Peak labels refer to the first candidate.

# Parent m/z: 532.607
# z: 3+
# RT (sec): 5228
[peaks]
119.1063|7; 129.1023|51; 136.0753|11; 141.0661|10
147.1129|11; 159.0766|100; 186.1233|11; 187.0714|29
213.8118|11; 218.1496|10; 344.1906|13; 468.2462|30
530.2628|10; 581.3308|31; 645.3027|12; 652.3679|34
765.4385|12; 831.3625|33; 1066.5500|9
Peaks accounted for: 147.1129: y1 | 218.1496: y2 | 468.2462: y4 | 581.3308: y5 | 652.3679: y6 | 1066.5500: y9 | 187.0714: b2 | 530.2628: b6 | 831.3625: b8 | 129.1023: y1-H2O | 159.0766: a2 | 186.1233: internal-GK | 344.1906: internal-ASGK | 136.0753: imm. Y
Peptide matches: {"DASGKAWDLALSYAK": 0.99}
PTMs: none; Theoretical neutral mass: 1594.7991 Da; Bond coverage: 8 of 14; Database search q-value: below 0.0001; Protein match: Ketol-acid reductoisomerase (ilvC, A0ACD4B1R5); Protein positions: 157-171; Observed mass: 1594.799 Da

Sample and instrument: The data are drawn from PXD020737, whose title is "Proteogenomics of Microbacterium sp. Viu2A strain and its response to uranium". Taxonomy: Microbacterium sp. Proteins separated briefly by SDS-PAGE, excised as polyacrylamide bands, trypsin-digested; peptides analysed by nanoLC-MS/MS on a Q Exactive HF with a 180-min gradient. Experimental condition: strain: Viu2A. The digest was prepared with trypsin. Run on Q Exactive HF.